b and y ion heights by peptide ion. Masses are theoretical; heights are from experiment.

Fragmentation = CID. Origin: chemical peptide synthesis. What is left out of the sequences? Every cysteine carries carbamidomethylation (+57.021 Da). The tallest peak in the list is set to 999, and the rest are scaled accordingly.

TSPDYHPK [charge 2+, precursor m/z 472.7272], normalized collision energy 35
147.1128 <7> [y1]
189.0870 <60> [b2]
244.1656 <31> [y2]
286.1397 <6> [b3]
330.1610 <2> [y5^2]
351.1481 <9> [b6^2]
378.6874 <999> [y6^2]
381.2245 <7> [y3]
399.6745 <2> [b7^2]
401.1667 <12> [b4]
422.2034 <38> [y7^2]
544.2878 <20> [y4]
564.2300 <19> [b5]
659.3148 <27> [y5]
701.2889 <49> [b6]
756.3675 <228> [y6]
798.3417 <5> [b7]
843.3995 <2> [y7]

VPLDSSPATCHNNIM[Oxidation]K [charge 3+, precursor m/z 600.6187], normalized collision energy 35
197.1284 <44> [b2]
204.1198 <1> [y3^2]
261.1412 <5> [y4^2]
294.1482 <28> [y2]
310.2125 <19> [b3]
318.1627 <1> [y5^2]
386.6922 <30> [y6^2]
407.2323 <21> [y3]
425.2395 <53> [b4]
466.7075 <28> [y7^2]
512.2715 <23> [b5]
517.2313 <49> [y8^2]
521.2752 <25> [y4]
583.2690 <113> [b11^2]
599.3035 <2> [b6]
601.2762 <1> [y10^2]
635.3181 <47> [y5]
640.2904 <17> [b12^2]
644.7923 <52> [y11^2]
688.3083 <281> [y12^2]
696.3563 <11> [b7]
697.3119 <44> [b13^2]
745.8218 <415> [y13^2]
753.8539 <47> [b14^2]
767.3934 <32> [b8]
772.3770 <45> [y6]
802.3638 <999> [y14^2]
827.3716 <112> [b15^2]
850.8902 <338> [y15^2]
868.4411 <14> [b9]
932.4077 <11> [y7]
1028.4717 <6> [b10]
1033.4553 <12> [y8]
1104.4924 <2> [y9]
1201.5453 <10> [y10]
1279.5736 <1> [b12]
1375.6093 <1> [y12]

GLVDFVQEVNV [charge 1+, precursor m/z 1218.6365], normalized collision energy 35
385.2082 <13> [b4]
460.2402 <8> [y4]
532.2766 <28> [b5]
588.2988 <96> [y5]
631.3450 <71> [b6]
687.3672 <19> [y6]
759.4036 <110> [b7]
834.4356 <33> [y7]
888.4462 <523> [b8]
949.4625 <10> [y8]
987.5146 <999> [b9]
1048.5310 <3> [y9]
1101.5575 <333> [b10]

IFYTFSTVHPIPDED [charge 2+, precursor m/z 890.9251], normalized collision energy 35
261.1598 <1> [b2]
263.0874 <7> [y2]
378.1143 <19> [y3]
424.2231 <42> [b3]
461.2193 <9> [y8^2]
475.1671 <712> [y4]
525.2708 <58> [b4]
555.2591 <3> [y10^2]
588.2512 <30> [y5]
597.3031 <9> [b10^2]
653.8452 <8> [b11^2]
672.3392 <77> [b5]
679.3171 <23> [y12^2]
685.3039 <130> [y6]
702.3715 <28> [b12^2]
759.3712 <123> [b6]
760.8488 <128> [y13^2]
822.3629 <283> [y7]
824.4063 <470> [b14^2]
834.3831 <82> [y14^2]
921.4312 <98> [y8]
959.4873 <60> [b8]
1022.4789 <184> [y9]
1096.5463 <136> [b9]
1109.5110 <278> [y10]
1193.5990 <9> [b10]
1256.5793 <100> [y11]
1306.6830 <999> [b11]
1357.6271 <75> [y12]
1403.7358 <5> [b12]
1518.7627 <37> [b13]
1520.6903 <97> [y13]
1667.7588 <4> [y14]

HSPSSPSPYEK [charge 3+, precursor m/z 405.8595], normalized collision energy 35
147.1128 <124> [y1]
161.5791 <3> [b3^2]
205.0951 <6> [b4^2]
225.0982 <62> [b2]
248.6112 <37> [b5^2]
268.6394 <49> [y4^2]
276.1554 <45> [y2]
297.1375 <44> [b6^2]
312.1554 <58> [y5^2]
322.1510 <29> [b3]
340.6536 <194> [b7^2]
360.6818 <999> [y6^2]
389.1799 <121> [b8^2]
439.2187 <23> [y3]
447.7138 <32> [y8^2]
470.7116 <45> [b9^2]
496.2150 <449> [b5]
496.2402 <449> [y9^2]
535.2329 <81> [b10^2]
536.2715 <238> [y4]
593.2678 <15> [b6]
623.3035 <27> [y5]
680.2998 <25> [b7]
720.3563 <149> [y6]
807.3883 <10> [y7]
940.4159 <3> [b9]

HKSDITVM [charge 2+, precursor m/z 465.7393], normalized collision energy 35
150.0583 <163> [y1]
234.6137 <1> [b4^2]
249.1267 <160> [y2]
266.1612 <24> [b2]
291.1557 <7> [b5^2]
341.6796 <68> [b6^2]
350.1744 <22> [y3]
353.1932 <4> [b3]
391.2138 <999> [b7^2]
397.2098 <1> [y7^2]
468.2201 <6> [b4]
578.2854 <1> [y5]
581.3042 <119> [b5]
665.3174 <29> [y6]
682.3519 <264> [b6]
781.4203 <477> [b7]
793.4124 <11> [y7]

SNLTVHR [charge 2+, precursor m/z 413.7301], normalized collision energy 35
175.1190 <241> [y1]
202.0822 <557> [b2]
256.6506 <10> [y4^2]
312.1779 <263> [y2]
313.1927 <268> [y5^2]
315.1663 <186> [b3]
326.6743 <9> [b6^2]
370.2141 <145> [y6^2]
411.2463 <1> [y3]
512.2939 <999> [y4]
515.2824 <29> [b5]
625.3780 <527> [y5]
652.3413 <138> [b6]
739.4210 <4> [y6]

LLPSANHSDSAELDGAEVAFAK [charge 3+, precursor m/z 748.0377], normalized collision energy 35
218.1499 <25> [y2]
218.6314 <25> [y4^2]
227.1754 <69> [b2]
268.1656 <9> [y5^2]
324.2282 <61> [b3]
332.6869 <30> [y6^2]
365.2183 <149> [y3]
367.2032 <25> [b7^2]
368.2054 <3> [y7^2]
411.2602 <56> [b4]
436.2554 <118> [y4]
454.2296 <57> [y9^2]
468.2327 <20> [b9^2]
482.2973 <22> [b5]
510.7717 <47> [y10^2]
535.3239 <155> [y5]
547.2673 <57> [b11^2]
575.2930 <63> [y11^2]
596.3402 <138> [b6]
610.8115 <35> [y12^2]
611.7886 <200> [b12^2]
654.3275 <206> [y13^2]
664.3665 <140> [y6]
668.3306 <288> [b13^2]
711.8410 <533> [y14^2]
725.8441 <608> [b14^2]
735.4036 <537> [y7]
754.3548 <33> [b15^2]
789.8734 <195> [b16^2]
792.4250 <338> [y8]
820.4312 <123> [b8]
823.8865 <40> [y16^2]
880.9080 <36> [y17^2]
903.9288 <116> [b18^2]
907.4520 <414> [y9]
916.4265 <77> [y18^2]
935.4581 <130> [b9]
939.4474 <463> [b19^2]
959.9425 <99> [y19^2]
1008.4689 <999> [y20^2]
1012.9816 <214> [b20^2]
1020.5360 <219> [y10]
1022.4902 <77> [b10]
1048.5001 <137> [b21^2]
1093.5272 <64> [b11]
1149.5786 <63> [y11]
1220.6157 <24> [y12]
1222.5698 <34> [b12]
1307.6478 <11> [y13]
1450.6809 <3> [b14]
1707.7820 <4> [b17]

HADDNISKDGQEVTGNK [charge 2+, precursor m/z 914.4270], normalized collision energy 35
261.1557 <9> [y2]
318.1772 <82> [y3]
324.1302 <73> [b3]
419.2249 <332> [y4]
439.1572 <289> [b4]
441.2092 <9> [b8^2]
518.2933 <119> [y5]
527.2334 <10> [b10^2]
538.2725 <17> [y10^2]
553.2001 <90> [b5]
581.7886 <28> [y11^2]
591.2627 <14> [b11^2]
638.3306 <125> [y12^2]
647.3359 <116> [y6]
655.7840 <41> [b12^2]
666.2842 <433> [b6]
695.3521 <10> [y13^2]
705.3182 <32> [b13^2]
753.3162 <343> [b7]
775.3945 <12> [y7]
784.3528 <49> [b15^2]
810.3790 <439> [y15^2]
832.4159 <999> [y8]
845.8976 <314> [y16^2]
881.4112 <375> [b8]
947.4429 <400> [y9]
996.4381 <423> [b9]
1053.4596 <44> [b10]
1075.5378 <185> [y10]
1162.5698 <652> [y11]
1181.5182 <136> [b11]
1275.6539 <127> [y12]
1310.5608 <130> [b12]
1389.6969 <365> [y13]
1409.6292 <350> [b13]
1504.7238 <194> [y14]
1510.6769 <129> [b14]
1567.6984 <35> [b15]
1619.7507 <149> [y15]
1690.7878 <47> [y16]

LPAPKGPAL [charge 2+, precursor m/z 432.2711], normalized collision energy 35
132.1019 <8> [y1]
203.1390 <4> [y2]
211.1441 <93> [b2]
243.1577 <1> [y5^2]
254.1681 <2> [b5^2]
282.1812 <76> [b3]
291.6841 <17> [y6^2]
300.1918 <4> [y3]
327.2027 <65> [y7^2]
331.2052 <8> [b7^2]
357.2133 <13> [y4]
366.7238 <71> [b8^2]
375.7291 <999> [y8^2]
379.2340 <1> [b4]
485.3082 <12> [y5]
507.3289 <10> [b5]
564.3504 <6> [b6]
582.3610 <227> [y6]
653.3981 <228> [y7]
661.4032 <4> [b7]
732.4403 <36> [b8]
750.4509 <69> [y8]

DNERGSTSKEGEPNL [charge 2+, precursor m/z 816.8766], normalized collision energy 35
230.0771 <6> [b2]
246.1448 <18> [y2]
343.1976 <429> [y3]
359.1198 <5> [b3]
424.1807 <2> [b8^2]
437.2193 <3> [y8^2]
472.2402 <8> [y4]
488.2281 <4> [b9^2]
515.2208 <55> [b4]
529.2617 <12> [y5]
531.2591 <16> [y10^2]
552.7495 <23> [b10^2]
572.2423 <28> [b5]
581.2602 <21> [b11^2]
637.8204 <122> [y12^2]
645.7815 <74> [b12^2]
658.3043 <41> [y6]
659.2744 <53> [b6]
694.3079 <106> [b13^2]
751.3293 <284> [b14^2]
759.3632 <753> [y14^2]
760.3220 <351> [b7]
786.3992 <92> [y7]
847.3541 <81> [b8]
873.4312 <42> [y8]
974.4789 <26> [y9]
975.4490 <257> [b9]
1061.5110 <17> [y10]
1104.4916 <195> [b10]
1118.5323 <39> [y11]
1161.5131 <69> [b11]
1274.6335 <35> [y12]
1290.5557 <999> [b12]
1387.6084 <4> [b13]
1403.6761 <4> [y13]
1501.6514 <1> [b14]

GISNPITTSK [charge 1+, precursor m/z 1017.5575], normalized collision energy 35
335.1925 <44> [y3]
372.1878 <35> [b4]
436.2402 <461> [y4]
469.2405 <43> [b5]
549.3243 <27> [y5]
582.3246 <79> [b6]
646.3770 <999> [y6]
683.3723 <192> [b7]
760.4199 <223> [y7]
784.4199 <241> [b8]
847.4520 <370> [y8]
871.4520 <142> [b9]
960.5360 <11> [y9]

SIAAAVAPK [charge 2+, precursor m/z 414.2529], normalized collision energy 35
147.1128 <1> [y1]
201.1234 <999> [b2]
207.6392 <6> [y4^2]
244.1656 <266> [y2]
272.1605 <289> [b3]
278.6763 <1> [y6^2]
314.1949 <75> [y7^2]
315.2027 <346> [y3]
343.1976 <127> [b4]
370.7369 <27> [y8^2]
414.2347 <11> [b5]
414.2711 <11> [y4]
485.3082 <404> [y5]
513.3031 <102> [b6]
556.3453 <653> [y6]
584.3402 <117> [b7]
627.3824 <817> [y7]
681.3930 <20> [b8]
740.4665 <4> [y8]